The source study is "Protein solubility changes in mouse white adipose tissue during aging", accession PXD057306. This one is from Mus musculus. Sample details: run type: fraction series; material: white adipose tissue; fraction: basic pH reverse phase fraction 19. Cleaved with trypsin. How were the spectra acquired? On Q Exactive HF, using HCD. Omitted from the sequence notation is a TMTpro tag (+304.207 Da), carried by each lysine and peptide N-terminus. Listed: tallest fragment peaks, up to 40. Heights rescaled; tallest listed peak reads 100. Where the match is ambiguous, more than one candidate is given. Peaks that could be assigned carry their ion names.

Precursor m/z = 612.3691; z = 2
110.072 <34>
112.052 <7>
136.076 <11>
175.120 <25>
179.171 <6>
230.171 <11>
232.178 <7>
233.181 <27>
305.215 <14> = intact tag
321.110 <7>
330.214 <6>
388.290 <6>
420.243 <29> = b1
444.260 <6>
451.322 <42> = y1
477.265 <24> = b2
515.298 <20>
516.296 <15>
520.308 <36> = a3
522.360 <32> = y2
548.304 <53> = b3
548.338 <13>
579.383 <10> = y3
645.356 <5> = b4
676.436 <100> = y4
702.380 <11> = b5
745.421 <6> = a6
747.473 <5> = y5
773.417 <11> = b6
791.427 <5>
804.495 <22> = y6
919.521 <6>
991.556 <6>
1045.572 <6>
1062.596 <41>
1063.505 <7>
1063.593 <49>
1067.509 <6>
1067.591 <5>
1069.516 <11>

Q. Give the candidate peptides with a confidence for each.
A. DGAPGAK, 99%

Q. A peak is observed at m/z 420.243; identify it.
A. m/z 420.243: b1, the first residue (D), charge 1+.

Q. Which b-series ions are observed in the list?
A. b1, b2, b3, b4, b5 and b6.

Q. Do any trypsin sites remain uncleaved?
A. The peptide contains none.

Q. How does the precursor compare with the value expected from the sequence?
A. The theoretical m/z is 612.3656, which gives an error of +5.7 ppm.